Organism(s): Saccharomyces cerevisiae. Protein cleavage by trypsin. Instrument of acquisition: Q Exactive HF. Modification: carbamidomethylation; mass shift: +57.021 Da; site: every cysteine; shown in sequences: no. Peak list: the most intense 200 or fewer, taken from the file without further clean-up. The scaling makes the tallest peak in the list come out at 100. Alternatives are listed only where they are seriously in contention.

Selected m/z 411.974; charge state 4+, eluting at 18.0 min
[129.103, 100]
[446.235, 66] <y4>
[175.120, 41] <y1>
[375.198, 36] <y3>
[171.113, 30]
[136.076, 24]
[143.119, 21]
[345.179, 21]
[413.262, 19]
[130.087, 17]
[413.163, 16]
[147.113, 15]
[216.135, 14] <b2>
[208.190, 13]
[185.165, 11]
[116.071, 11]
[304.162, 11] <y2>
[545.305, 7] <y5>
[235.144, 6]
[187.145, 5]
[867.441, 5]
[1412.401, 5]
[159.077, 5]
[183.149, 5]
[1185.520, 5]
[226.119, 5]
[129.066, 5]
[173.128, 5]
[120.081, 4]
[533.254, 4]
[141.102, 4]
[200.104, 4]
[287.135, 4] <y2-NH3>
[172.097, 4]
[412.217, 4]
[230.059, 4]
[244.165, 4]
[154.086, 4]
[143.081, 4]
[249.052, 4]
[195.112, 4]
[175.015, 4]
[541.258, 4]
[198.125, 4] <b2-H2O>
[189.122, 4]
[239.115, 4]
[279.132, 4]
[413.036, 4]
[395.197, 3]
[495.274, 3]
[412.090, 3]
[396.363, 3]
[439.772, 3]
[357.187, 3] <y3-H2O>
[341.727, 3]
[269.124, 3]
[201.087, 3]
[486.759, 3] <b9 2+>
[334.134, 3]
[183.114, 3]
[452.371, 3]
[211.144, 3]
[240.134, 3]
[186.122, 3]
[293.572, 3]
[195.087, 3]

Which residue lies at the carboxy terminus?
Arginine (R)

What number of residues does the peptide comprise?
The peptide has 15 residues.

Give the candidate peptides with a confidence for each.
- SKAQQKTAEQVAAER 0.99

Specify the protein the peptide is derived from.
Large ribosomal subunit protein uL30A (RPL7A, P05737), residues 16 to 30.